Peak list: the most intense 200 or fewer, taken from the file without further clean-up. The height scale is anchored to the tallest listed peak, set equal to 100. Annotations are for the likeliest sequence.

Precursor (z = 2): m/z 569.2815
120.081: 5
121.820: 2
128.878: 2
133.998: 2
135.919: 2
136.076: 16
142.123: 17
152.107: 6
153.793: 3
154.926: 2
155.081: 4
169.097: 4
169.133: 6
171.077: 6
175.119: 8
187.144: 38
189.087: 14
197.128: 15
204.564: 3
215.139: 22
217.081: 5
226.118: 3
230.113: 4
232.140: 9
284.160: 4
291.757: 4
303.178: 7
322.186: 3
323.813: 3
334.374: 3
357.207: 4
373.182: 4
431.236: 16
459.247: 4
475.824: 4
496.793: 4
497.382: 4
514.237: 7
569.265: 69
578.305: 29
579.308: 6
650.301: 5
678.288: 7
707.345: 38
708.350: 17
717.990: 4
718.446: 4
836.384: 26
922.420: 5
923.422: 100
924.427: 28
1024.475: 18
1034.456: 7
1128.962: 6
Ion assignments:
175.119 → y1
232.140 → y2
303.178 → y3
431.236 → y4
578.305 → y5
707.345 → y6
836.384 → y7
923.422 → y8
1024.475 → y9
215.139 → b2
197.128 → b2-H2O
284.160 → b3-H2O
187.144 → a2
171.077 → TS-H2O internal
189.087 → TS internal
217.081 → SE internal
120.081 → imm F
579.308 → y5 isotope
708.350 → y6 isotope
924.427 → y8 isotope
Possible sequences:
1) LTSEEFQAGR (confidence 99%)
Monoisotopic mass: 1136.5462 Da; Share of listed intensity explained: 64%; Cleavages seen: 9 of 9; Precursor neutral mass: 1136.548 Da

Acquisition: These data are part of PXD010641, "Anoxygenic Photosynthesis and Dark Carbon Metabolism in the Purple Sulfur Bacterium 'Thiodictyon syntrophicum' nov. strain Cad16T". Sampled organism(s): Candidatus Thiodictyon syntrophicum str. Cad16. Cell pellets lysed in sodium deoxycholate, sonicated, digested with iST kit; nanoLC C18 column, Q Exactive DDA, label-free quantification with MaxQuant. Sample conditions: strain: Cad16T; genome: GCA_002813775.1; material: cells from in situ dialysis bag culture; medium: autotrophic Pfennig's medium II; setting: Lake Cadagno chemocline, in situ. The sample was digested using trypsin. Instrument: Q Exactive (fragmentation by HCD).